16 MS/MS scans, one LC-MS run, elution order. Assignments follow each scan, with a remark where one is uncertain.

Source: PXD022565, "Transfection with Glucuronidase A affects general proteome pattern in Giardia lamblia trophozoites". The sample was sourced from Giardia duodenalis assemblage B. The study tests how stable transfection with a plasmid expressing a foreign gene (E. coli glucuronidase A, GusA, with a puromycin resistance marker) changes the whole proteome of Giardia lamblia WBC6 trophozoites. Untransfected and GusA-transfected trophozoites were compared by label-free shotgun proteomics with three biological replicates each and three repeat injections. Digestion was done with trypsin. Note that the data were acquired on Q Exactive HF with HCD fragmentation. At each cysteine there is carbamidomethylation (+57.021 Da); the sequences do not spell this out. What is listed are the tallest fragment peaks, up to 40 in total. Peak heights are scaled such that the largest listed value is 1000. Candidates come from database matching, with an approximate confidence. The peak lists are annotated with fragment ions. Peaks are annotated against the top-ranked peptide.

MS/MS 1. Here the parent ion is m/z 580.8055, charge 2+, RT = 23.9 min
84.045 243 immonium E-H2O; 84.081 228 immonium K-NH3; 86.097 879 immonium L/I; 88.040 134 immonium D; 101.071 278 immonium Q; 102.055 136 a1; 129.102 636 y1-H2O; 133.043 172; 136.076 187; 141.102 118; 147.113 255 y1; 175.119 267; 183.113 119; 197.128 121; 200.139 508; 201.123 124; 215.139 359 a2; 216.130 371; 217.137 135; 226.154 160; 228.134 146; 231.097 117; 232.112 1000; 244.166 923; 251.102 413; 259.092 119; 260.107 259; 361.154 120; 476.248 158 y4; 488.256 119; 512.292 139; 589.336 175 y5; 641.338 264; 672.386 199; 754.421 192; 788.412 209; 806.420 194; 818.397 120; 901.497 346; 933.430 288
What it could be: {"ELNDVLSNQK with an M+1 precursor": "55%"}

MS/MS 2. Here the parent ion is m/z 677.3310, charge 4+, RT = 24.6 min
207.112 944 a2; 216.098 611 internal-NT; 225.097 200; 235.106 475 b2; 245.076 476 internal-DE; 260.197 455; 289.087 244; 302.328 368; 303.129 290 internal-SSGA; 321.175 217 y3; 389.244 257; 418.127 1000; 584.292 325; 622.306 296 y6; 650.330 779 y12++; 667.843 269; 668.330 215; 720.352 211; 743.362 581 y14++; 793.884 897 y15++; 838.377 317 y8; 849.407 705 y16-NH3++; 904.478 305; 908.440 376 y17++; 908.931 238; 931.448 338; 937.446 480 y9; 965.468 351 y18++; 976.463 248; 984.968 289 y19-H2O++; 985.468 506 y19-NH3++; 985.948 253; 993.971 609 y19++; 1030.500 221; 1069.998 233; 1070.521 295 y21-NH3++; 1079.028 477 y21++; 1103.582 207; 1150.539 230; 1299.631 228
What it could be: {"FSSGAVGLGNTQTGEPHKVTDETASSK with an M+1 precursor": "90%"}
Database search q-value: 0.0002; Residues whose order the peaks leave open: F1-S2, S3-V6, G7-L8, T11-Q12, G14-E15, P16-K18, T20-D21, E22-A24, S25-K27

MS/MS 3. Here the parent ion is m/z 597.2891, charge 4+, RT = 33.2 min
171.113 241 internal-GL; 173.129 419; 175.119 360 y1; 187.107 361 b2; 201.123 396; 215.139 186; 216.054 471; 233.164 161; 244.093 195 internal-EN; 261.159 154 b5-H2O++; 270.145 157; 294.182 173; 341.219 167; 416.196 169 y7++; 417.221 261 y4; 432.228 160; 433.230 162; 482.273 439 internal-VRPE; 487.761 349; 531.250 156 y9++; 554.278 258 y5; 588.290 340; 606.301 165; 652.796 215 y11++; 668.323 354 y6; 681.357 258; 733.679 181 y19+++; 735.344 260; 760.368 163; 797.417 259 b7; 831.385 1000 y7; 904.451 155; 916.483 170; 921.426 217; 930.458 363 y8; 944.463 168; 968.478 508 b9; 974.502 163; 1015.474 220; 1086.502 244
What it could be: {"SVVRPEENGLENMVYNHANGR with an M+1 precursor": "98%"}
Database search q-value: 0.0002; Residues whose order the peaks leave open: S1-V2, V3-E7, N8-G9, E11-N12, A18-G20

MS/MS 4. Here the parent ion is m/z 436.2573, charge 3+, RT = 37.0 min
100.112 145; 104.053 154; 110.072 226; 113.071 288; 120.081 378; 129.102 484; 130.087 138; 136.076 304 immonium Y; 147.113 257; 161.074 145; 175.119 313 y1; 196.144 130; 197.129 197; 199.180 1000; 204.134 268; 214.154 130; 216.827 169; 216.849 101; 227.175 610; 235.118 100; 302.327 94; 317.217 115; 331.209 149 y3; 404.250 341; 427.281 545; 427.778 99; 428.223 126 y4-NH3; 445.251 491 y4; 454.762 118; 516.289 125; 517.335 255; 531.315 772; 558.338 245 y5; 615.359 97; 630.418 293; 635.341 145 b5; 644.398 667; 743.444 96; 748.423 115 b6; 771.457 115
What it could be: {"TKIYEILNGVR with an M+1 precursor": "99%"}
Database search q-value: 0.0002; Residues whose order the peaks leave open: T1-E5, G9-V10

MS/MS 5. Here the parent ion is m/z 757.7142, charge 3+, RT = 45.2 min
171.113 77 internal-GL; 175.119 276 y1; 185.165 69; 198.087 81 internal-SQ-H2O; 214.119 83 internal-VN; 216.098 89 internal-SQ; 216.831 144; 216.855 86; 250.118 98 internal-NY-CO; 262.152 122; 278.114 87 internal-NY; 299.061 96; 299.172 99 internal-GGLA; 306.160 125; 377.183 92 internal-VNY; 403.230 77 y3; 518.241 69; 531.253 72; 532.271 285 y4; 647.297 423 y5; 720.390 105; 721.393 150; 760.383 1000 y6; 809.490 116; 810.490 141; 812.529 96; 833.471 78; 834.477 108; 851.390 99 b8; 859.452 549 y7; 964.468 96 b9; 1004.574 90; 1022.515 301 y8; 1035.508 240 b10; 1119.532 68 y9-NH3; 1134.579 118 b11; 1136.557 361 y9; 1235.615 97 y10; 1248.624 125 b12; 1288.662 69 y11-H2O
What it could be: {"YKETSQGGLAVNYVLDEVER with an M+1 precursor": "99%"}
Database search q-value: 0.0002; Residues whose order the peaks leave open: Y1-G8, V18-E19

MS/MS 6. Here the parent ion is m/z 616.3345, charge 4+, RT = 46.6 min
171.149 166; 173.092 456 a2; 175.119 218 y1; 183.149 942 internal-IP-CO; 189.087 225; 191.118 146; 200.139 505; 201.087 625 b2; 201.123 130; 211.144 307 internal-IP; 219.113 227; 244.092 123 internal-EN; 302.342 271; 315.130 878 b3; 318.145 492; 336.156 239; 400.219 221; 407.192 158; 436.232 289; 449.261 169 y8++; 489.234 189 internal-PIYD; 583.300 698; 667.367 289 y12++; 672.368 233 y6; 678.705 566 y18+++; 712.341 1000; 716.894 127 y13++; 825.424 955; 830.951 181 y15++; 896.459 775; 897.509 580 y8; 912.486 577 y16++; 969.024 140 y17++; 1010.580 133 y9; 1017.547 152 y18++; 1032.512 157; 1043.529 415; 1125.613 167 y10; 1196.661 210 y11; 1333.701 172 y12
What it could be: {"AENIPIYDLVHADIPKGETPIR with an M+1 precursor": "99%"}
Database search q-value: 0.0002; Residues whose order the peaks leave open: A1-E2, D8-L9, P15-K16, G17-I21

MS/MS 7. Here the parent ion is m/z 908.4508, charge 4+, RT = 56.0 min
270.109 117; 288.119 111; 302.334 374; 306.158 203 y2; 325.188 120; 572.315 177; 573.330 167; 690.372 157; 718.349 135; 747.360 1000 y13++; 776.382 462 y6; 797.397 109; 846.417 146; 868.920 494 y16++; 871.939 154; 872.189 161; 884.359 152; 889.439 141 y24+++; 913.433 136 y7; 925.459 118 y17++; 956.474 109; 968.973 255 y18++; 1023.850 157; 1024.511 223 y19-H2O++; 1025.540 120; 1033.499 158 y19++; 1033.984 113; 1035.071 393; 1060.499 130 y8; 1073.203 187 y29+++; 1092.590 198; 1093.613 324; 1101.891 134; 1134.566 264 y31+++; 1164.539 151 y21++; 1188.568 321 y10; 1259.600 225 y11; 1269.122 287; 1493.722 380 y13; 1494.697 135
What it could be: {"AGTPSFGFSIKPLN(+0.98)FESLGSVPHAGAFHPLMEMR": "40%", "AGTPSFGFSIKPLNFESLGSVPHAGAFHPLMEMR with an M+1 precursor": "20%"}
The 1 Da shift has two readings: isotope or deamidation.

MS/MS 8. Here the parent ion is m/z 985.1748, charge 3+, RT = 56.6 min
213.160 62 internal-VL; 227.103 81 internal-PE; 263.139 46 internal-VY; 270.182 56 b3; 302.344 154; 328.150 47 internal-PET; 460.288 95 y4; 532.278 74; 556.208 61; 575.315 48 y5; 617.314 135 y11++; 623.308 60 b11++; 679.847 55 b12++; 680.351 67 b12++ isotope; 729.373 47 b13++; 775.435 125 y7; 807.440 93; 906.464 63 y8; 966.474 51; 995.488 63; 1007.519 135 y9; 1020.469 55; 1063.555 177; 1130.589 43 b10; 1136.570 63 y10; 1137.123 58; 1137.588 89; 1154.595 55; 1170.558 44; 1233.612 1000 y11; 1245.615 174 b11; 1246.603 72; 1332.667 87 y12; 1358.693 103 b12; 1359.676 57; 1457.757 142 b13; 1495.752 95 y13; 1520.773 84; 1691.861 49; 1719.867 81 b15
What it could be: {"GVLIDTRYPDDIVYVPETMSIDLATR with an M+1 precursor": "99%"}
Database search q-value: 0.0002; Residues whose order the peaks leave open: G1-L3, I4-D10, S20-I21, L23-R26

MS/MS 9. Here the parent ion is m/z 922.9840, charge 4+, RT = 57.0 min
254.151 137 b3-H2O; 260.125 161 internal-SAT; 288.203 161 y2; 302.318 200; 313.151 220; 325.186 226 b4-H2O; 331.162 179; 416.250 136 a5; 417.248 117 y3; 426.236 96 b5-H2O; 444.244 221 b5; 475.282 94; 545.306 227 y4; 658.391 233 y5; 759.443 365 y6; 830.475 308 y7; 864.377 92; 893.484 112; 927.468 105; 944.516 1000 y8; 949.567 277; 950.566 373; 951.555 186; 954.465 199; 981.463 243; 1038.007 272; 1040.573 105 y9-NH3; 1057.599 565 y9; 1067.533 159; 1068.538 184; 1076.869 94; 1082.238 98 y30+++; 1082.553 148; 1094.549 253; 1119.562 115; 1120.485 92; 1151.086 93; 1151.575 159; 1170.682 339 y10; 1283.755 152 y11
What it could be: {"AISATPAALQNEGDVDHGKESAEIILLNATLQELR with an M+1 precursor": "70%", "AISATPAALQN(+0.98)EGDVDHGKESAEIILLNATLQELR": "15%"}
The 1 Da shift has two readings: isotope or deamidation.

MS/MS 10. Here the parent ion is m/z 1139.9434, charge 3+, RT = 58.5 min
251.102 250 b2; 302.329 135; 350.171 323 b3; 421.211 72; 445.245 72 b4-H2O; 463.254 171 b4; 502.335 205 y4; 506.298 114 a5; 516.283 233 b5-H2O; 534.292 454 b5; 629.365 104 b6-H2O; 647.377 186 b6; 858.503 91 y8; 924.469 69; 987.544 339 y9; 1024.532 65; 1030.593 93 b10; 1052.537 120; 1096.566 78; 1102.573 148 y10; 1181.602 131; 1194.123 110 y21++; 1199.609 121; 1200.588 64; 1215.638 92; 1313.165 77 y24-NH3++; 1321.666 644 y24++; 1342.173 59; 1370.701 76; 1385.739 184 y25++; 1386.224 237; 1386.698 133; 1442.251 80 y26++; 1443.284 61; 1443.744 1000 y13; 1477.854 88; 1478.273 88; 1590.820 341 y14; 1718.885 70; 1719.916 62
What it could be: {"SYVLALKPSAPQDLSQKFPMLDEAGIDLLTR with an M+1 precursor": "99%"}
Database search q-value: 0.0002; Residues whose order the peaks leave open: S1-Y2, P8-A10, P11-K17, P19-L21, A24-D27, L28-R31

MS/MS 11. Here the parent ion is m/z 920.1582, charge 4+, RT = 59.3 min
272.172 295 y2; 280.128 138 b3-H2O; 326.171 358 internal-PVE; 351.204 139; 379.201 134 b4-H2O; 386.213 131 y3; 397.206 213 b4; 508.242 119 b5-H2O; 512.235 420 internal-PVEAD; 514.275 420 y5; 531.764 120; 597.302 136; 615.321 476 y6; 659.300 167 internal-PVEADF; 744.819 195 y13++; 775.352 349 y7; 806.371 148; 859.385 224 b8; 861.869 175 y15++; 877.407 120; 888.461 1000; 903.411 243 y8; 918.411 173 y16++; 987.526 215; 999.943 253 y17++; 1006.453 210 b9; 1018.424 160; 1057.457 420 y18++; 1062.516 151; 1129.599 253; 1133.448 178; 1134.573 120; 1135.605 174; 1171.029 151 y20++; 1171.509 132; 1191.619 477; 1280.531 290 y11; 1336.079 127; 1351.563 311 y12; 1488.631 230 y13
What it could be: {"EAPVEADFFAEENLDYLAYHAFDDQCTGANPR with an M+2 precursor": "80%", "EAPVEADFFAEEN(+0.98)LDYLAYHAFDDQCTGANPR with an M+1 precursor": "15%"}
The 1 Da shift has two readings: isotope or deamidation.

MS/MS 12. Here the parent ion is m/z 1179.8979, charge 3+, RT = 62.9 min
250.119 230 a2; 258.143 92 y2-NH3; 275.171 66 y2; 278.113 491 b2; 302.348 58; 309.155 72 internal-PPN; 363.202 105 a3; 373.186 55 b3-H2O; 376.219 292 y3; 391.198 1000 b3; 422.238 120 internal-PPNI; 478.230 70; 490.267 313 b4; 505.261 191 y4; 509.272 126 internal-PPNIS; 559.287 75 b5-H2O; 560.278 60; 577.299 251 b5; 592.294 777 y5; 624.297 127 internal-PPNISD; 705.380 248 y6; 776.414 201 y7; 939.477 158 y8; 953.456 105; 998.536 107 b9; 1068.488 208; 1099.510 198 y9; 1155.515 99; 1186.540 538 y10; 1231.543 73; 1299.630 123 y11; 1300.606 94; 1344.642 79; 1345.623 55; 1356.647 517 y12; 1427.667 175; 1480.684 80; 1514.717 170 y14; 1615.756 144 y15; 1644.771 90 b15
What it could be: {"NYLVSPPNISDTLDDYLTSAGLSCYAISETQK with an M+2 precursor": "98%"}
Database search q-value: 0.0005; Residues whose order the peaks leave open: N1-Y2, P6-I9, S10-D15, Y16-L17, S19-A20, Q31-K32

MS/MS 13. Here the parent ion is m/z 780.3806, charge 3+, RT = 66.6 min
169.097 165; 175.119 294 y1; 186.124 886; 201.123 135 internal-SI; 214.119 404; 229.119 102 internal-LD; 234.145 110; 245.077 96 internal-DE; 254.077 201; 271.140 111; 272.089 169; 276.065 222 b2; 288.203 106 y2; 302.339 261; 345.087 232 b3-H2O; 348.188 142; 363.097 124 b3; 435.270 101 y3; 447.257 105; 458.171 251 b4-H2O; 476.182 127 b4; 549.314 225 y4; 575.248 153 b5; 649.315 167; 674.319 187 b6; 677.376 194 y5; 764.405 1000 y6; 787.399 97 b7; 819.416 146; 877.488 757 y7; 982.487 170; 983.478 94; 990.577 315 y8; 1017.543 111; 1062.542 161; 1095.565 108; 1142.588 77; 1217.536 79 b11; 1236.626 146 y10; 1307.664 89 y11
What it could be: {"DCSIVVLDEADMLLSQNFIR with an M+1 precursor": "90%"}
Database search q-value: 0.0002; Residues whose order the peaks leave open: D1-C2, D8-E9

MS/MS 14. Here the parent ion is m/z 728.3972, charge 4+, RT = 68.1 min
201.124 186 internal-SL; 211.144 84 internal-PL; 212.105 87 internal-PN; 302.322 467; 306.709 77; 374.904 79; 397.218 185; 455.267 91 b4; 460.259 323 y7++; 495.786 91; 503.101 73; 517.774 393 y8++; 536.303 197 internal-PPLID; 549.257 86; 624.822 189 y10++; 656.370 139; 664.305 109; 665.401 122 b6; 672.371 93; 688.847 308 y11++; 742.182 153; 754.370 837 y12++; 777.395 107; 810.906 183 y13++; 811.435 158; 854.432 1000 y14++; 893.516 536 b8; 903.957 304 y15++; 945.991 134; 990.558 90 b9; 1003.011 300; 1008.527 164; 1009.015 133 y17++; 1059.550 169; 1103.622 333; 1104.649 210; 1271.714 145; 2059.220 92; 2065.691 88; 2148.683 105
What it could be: {"FPLPPLIDPLVSLMQVDDRPNLTYR with an M+1 precursor": "98%"}
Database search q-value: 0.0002; Residues whose order the peaks leave open: F1-P4, P5-L6, I7-D8, V16-D17, R19-R25

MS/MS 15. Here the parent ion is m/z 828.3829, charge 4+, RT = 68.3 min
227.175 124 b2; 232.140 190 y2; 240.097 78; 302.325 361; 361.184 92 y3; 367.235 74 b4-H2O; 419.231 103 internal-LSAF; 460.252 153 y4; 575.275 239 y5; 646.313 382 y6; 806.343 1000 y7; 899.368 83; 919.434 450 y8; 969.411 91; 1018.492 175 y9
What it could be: {"ILSAFQMDSYEEFKDMVEQVICADVEGR with an M+1 precursor": "85%"}
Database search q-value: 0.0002; Residues whose order the peaks leave open: S3-Q19, G27-R28

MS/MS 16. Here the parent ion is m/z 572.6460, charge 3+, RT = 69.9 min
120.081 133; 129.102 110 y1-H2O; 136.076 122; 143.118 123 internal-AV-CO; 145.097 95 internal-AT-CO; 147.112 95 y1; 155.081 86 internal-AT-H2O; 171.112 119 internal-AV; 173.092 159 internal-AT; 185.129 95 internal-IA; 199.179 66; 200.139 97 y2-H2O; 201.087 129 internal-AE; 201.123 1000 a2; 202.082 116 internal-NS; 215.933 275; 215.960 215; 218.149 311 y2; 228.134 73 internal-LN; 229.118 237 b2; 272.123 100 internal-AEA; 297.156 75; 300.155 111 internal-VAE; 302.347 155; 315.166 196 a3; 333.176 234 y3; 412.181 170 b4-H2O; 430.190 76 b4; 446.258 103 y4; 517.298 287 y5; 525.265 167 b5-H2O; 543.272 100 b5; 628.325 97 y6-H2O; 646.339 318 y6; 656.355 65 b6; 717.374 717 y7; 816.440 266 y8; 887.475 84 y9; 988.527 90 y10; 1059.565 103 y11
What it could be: {"DLNSIIATAVAEALDAK with an M+1 precursor": "99%"}
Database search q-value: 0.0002; Residues whose order the peaks leave open: D1-L2, N3-S4